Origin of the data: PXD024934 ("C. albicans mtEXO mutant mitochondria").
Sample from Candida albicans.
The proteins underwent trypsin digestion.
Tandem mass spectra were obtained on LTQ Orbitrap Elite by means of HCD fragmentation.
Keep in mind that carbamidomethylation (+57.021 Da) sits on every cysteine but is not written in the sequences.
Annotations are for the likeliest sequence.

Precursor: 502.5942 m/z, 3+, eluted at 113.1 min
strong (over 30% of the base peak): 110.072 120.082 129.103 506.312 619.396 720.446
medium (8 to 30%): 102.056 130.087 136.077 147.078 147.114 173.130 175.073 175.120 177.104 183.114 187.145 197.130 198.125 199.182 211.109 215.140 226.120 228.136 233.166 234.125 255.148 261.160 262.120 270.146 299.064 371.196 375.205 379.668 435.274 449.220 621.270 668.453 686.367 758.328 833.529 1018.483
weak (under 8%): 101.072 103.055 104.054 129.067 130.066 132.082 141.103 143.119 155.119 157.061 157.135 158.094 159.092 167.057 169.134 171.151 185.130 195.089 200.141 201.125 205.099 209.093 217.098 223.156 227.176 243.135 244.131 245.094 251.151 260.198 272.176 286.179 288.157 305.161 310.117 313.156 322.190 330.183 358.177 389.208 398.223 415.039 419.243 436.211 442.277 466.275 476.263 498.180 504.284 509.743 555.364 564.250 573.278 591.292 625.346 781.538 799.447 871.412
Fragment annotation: immonium M at 104.054, immonium H at 110.072, immonium F at 120.082, y1-H2O at 129.103, y1-NH3 at 130.087, y1 at 147.114, a2 at 200.141, b2-NH3 at 211.109, b2 at 228.136, y2-NH3 at 244.131, y2 at 261.160, int. HGN(deam) at 310.117, b3-NH3 at 358.177, b3 at 375.205, y7++ at 379.668, int. FLH at 398.223, y8++ at 436.211, y4 at 449.220, y9++ at 509.743, y5 at 564.250, y6 at 621.270, y7 at 758.328, y8 at 871.412, y9 at 1018.483
Candidate: INFLFLHGN(deam)GMNK
Match confidence: 99%
Modifications: deamidation on N9
Chemical formula: C69H104N18O18S
Precursor error: +7.4 ppm
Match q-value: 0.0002
Order taken from the database: I1-N2, G10-M11